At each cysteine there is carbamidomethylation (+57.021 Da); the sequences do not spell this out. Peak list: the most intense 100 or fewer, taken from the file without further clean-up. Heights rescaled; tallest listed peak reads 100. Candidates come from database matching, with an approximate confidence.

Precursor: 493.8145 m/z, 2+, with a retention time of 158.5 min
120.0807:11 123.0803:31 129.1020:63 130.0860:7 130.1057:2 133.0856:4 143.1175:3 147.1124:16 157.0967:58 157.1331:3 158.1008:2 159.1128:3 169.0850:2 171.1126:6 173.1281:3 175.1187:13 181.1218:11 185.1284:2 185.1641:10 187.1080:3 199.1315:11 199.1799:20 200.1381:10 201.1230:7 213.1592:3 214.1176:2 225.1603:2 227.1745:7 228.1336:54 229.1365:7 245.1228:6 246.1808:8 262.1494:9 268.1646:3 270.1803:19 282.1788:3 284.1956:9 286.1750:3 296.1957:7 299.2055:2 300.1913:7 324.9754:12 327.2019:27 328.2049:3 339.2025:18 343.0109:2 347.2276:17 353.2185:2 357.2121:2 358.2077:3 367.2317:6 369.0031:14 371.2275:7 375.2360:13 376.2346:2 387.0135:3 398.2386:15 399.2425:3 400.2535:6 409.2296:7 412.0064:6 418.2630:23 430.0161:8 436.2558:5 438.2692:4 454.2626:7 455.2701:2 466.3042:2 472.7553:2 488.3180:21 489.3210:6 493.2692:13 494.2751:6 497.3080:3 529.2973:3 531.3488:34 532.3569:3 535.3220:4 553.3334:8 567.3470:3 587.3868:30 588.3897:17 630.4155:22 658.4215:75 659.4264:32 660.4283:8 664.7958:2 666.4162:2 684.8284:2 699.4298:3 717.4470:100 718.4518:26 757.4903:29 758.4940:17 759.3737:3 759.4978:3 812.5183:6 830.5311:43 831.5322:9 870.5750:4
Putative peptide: [+43.0058]-LLSVLATVK [very high, 99%]
Modified residues: carbamylation on the N-terminus; Chemical formula: C45H83N11O13; Calculated monoisotopic mass: 985.6172 Da; Precursor error: -2.8 ppm; Share of listed intensity explained: 46%; Bond coverage: 8 of 8; Taxon: Homo sapiens; Neutral mass: 985.614 Da
Assignments: y_1 = 147.1124; y_2 = 246.1808; y_3 = 347.2276; y_4 = 418.2630; y_5 = 531.3488; y_6 = 630.4155; y_7 = 717.4470; y_8 = 830.5311; b_1 = 157.0967; b_2 = 270.1803; b_3 = 357.2121; y_1-NH3 = 130.0860; y_4-H2O = 400.2535; y_4-NH3 2+ = 201.1230; y_8-H2O = 812.5183; b_3-H2O = 339.2025; b_4-H2O = 438.2692; a_1 = 129.1020; internal LA-CO = 157.1331; internal SV-CO = 159.1128; internal LA = 185.1284; internal VL-CO = 185.1641; internal SV = 187.1080; internal VL = 213.1592; internal LAT-H2O = 268.1646; internal LSV-H2O = 282.1788; internal VLA = 284.1956; internal LAT = 286.1750; internal LSV = 300.1913; internal SVLA = 371.2275; a_1 13C = 130.1057; b_1 13C = 158.1008; y_5 13C = 532.3569; y_7 13C = 718.4518; y_8 13C = 831.5322

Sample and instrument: The analysed material came from Homo sapiens. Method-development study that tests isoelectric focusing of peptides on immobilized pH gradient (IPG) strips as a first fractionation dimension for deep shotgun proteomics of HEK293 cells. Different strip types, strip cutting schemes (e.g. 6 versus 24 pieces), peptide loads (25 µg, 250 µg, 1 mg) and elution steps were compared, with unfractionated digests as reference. Proteolysis was carried out with trypsin. Fragmented using HCD.